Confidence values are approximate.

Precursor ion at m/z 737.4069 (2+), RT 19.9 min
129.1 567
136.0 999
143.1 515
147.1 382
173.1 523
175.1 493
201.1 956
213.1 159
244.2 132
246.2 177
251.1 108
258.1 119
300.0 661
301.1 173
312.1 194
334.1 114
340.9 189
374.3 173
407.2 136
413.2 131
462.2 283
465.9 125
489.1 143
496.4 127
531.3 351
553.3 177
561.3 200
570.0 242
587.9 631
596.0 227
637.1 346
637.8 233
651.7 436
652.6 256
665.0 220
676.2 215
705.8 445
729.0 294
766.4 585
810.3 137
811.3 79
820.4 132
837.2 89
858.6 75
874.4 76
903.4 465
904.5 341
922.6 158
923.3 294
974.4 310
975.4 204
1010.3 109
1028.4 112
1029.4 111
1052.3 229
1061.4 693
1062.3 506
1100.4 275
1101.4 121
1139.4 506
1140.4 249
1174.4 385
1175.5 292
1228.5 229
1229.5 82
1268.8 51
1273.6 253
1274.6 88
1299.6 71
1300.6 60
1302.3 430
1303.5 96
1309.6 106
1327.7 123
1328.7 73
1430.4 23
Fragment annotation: 147.1: y_1, 246.2: y_2, 374.3: y_3, 489.1: y_4, 766.4: y_7, 903.4: y_8, 974.4: y_9, 1061.4: y_10, 531.3: y_10²⁺, 1174.4: y_11, 587.9: y_11²⁺, 1273.6: y_12, 637.1: y_12²⁺, 201.1: b_2, 300.0: b_3, 413.2: b_4, 1100.4: b_11, 1228.5: b_12, 1327.7: b_13, 129.1: y_1-H2O, 553.3: b_6-H2O, 1309.6: b_13-H2O, 173.1: a_2, 1299.6: a_13, 136.0: imm. Y, 904.5: y_8 iso1, 975.4: y_9 iso1, 1062.3: y_10 iso1, 1101.4: b_11 iso1, 1175.5: y_11 iso1, 1229.5: b_12 iso1, 1274.6: y_12 iso1, 1328.7: b_13 iso1
Sequence: SLVLSAHGGYDKVK - very high, 99%
PTMs: none | Precursor error: +0.4 ppm | Share of listed intensity explained: 57% | Bond coverage: 10 of 13 | Precursor neutral mass: 1472.799 Da | Order taken from the database: S1-L2, G8-Y10

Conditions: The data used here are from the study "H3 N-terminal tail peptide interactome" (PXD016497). Species: Xenopus laevis. Enzyme: trypsin. Instrument = Orbitrap Fusion; fragmentation = HCD. Fragment tolerance: 0.5 m/z.